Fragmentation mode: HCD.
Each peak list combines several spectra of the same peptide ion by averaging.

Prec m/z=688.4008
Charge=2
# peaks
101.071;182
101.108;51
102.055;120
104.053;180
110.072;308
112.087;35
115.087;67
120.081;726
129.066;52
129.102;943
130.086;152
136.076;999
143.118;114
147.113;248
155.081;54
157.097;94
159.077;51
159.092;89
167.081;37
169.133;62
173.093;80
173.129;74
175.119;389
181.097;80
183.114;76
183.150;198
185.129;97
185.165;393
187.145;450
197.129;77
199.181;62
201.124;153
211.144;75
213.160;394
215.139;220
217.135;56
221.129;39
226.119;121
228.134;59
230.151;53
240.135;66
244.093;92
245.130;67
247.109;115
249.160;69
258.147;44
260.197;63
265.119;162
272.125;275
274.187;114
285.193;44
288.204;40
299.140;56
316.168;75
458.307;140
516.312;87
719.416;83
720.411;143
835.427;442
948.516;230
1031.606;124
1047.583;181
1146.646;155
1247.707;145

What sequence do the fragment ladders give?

The precursor at m/z 688.4008 with charge 2+ has a neutral mass of 1374.787 Da.

y series | from C-terminus | start H2O + H+ (19.018):
y1 175.119: +156.101 = R
y2 288.204: +113.085 = L/I
y4 458.307: +170.103 = maybe A + V, or G + L/I; order not shown
y6 720.411: +262.104 = maybe D + F; order not shown
y7 835.427: +115.016 = D
y8 948.516: +113.089 = L/I
y9 1047.583: +99.067 = V
y10 1146.646: +99.063 = V
y11 1247.707: +101.061 = T
How far from the last y ion to MH+? 128.09 = K

Together the steps give KTVVLD[262.104 Da][170.103 Da]LR, with each open stretch written as its mass. L stands for leucine or isoleucine, which have the same mass.

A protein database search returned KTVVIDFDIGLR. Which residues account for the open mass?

FD accounts for the 262.104 gap (calc. 262.095).
IG accounts for the 170.103 gap (calc. 170.106).
Total: 1374.787 Da calculated, 1374.787 Da from the precursor.

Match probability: 0.99
Ions assigned: 175.119 (y1), 288.204 (y2), 458.307 (y4), 720.411 (y6), 835.427 (y7), 948.516 (y8), 1047.583 (y9), 1146.646 (y10), 1247.707 (y11), 230.151 (b2), 1031.606 (b9), 101.108 (a1), 112.087 (immonium R-NH3), 120.081 (immonium F)